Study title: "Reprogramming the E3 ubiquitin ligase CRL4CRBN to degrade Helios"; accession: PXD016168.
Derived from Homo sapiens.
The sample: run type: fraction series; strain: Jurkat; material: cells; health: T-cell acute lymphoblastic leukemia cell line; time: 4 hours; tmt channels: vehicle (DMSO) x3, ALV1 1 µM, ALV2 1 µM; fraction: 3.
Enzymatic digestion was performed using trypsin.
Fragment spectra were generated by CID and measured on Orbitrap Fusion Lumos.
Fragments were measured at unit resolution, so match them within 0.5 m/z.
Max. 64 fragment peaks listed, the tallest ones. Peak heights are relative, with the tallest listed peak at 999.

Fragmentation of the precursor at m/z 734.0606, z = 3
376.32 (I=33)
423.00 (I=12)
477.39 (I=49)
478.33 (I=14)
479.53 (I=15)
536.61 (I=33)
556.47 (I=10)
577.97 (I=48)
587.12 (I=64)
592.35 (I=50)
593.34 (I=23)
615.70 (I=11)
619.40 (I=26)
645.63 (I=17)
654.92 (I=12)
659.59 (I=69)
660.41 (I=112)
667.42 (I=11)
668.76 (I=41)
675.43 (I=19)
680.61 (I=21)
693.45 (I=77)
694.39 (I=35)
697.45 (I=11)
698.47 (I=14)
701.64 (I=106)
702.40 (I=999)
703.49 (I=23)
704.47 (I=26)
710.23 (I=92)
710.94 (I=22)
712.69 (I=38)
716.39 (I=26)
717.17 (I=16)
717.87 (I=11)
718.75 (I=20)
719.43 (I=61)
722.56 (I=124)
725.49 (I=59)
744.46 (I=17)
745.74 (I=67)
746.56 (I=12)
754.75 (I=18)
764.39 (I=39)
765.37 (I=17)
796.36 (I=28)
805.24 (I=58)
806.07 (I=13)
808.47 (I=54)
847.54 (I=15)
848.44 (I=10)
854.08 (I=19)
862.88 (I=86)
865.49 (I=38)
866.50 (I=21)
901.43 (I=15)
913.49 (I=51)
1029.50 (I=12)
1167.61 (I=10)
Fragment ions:
- 376.32: y1+ +K[TMT6plex]
- 477.39: y2+ +T
- 592.35: y3+ +D
- 693.45: y4+ +T
- 764.39: y5+ +A
- 865.49: y6+ +T
- 862.88: b13++
- 702.40: a4+
- 710.23: b10-H2O++ or b10-NH3++
- 478.33: y2+ 13C
- 593.34: y3+ 13C
- 694.39: y4+ 13C
- 765.37: y5+ 13C
- 866.50: y6+ 13C
Hits:
  [TMT6plex]-HYTVNLNTYTATDTK[TMT6plex] 0.99
PTMs: a TMT 6/10/11-plex tag on the N-terminus and a TMT 6/10/11-plex tag on K15 | Precursor error: +1.0 ppm | Explained intensity: 51% | Cleavages seen: 6 of 14 | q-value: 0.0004 | Protein match: Protein mono-ADP-ribosyltransferase PARP14 (PARP14, Q460N5) | Protein positions: 1575-1589 | Neutral mass: 2199.160 Da